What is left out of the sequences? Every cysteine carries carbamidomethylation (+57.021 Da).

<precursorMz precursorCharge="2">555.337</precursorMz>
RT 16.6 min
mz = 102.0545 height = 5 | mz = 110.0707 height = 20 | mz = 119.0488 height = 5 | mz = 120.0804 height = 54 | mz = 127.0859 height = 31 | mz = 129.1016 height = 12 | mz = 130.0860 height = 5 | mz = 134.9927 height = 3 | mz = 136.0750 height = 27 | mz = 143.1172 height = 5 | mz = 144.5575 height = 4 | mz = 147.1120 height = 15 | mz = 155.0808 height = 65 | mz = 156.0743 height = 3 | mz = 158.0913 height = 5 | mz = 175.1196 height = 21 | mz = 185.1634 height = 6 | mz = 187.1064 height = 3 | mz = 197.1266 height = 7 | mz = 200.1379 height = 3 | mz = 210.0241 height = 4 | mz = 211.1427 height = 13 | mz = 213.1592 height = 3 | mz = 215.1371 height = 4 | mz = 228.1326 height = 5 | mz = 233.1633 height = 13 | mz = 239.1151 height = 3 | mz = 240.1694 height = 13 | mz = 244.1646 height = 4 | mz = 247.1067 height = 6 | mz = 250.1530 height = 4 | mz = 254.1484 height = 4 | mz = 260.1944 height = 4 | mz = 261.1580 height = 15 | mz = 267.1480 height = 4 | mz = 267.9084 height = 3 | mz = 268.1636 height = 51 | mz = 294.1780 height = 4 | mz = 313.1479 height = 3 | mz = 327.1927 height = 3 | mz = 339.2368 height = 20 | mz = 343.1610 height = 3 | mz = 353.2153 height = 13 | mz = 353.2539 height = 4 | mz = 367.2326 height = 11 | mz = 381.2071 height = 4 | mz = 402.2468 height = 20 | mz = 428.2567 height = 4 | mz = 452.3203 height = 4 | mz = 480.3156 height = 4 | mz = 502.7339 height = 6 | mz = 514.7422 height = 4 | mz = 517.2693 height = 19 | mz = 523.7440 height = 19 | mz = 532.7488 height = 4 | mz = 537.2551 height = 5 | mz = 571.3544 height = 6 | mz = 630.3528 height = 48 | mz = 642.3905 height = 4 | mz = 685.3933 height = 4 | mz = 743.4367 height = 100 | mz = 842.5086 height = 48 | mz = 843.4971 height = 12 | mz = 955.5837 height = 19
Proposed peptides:
- GPLVILDNIR (confident)
Modified residues: none; Bond coverage: 7 of 9; Protein match: V-type proton ATPase subunit B (vatB, Q76NU1); Protein positions: 31-40; Cleavage: one end was not made by the enzyme; Order not shown by the fragments: G1-P2, N8-I9
Fragment assignments: a2 127.0859, b2 155.0808, y1-NH3 158.0913, y1 175.1196, int(LV-CO) 185.1634, int(NI-CO) 200.1379, int(PL) 211.1427, int(LV) 213.1592, int(NI) 228.1326, a3 240.1694, b3-H2O 250.1530, b3 268.1636, a4 339.2368, int(LDN) 343.1610, b4 367.2326, y3 402.2468, a5 452.3203, b5 480.3156, y4 517.2693, y5 630.3528, y6 743.4367, y7 842.5086, y8 955.5837

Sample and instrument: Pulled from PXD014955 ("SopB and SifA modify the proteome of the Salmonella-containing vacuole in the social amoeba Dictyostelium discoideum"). The study's record names Dictyostelium discoideum and Salmonella enterica subsp. enterica serovar Typhimurium str. 14028S. Sample conditions: fraction: gel slice 5. Enzyme used for proteolysis: trypsin. MS2 spectra: HCD, acquired on Q Exactive.